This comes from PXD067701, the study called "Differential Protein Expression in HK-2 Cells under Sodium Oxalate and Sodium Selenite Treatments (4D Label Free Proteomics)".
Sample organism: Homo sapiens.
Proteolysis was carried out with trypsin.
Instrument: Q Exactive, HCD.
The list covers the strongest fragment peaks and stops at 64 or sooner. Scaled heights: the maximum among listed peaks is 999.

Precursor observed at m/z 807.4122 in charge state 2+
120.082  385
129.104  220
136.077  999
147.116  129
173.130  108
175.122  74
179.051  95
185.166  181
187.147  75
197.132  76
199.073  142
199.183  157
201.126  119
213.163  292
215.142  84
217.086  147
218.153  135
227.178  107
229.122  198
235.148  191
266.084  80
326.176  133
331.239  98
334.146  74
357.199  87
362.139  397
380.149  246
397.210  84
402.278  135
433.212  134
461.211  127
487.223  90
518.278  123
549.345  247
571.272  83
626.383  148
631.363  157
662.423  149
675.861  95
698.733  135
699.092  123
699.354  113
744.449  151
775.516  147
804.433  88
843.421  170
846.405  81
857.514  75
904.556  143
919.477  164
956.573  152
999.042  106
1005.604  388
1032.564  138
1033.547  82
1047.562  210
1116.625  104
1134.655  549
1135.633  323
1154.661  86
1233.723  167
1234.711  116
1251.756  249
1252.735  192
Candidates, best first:
  ITMADSDFLALMTGK 25%
  KVREGESHAENETK 20%
Different peptides fit this precursor.
Neutral mass: 1612.810 Da
Matched peaks under the best match:
215.142  b2
129.104  y1-H2O
197.132  b2-H2O
187.147  a2
120.082  Imm-F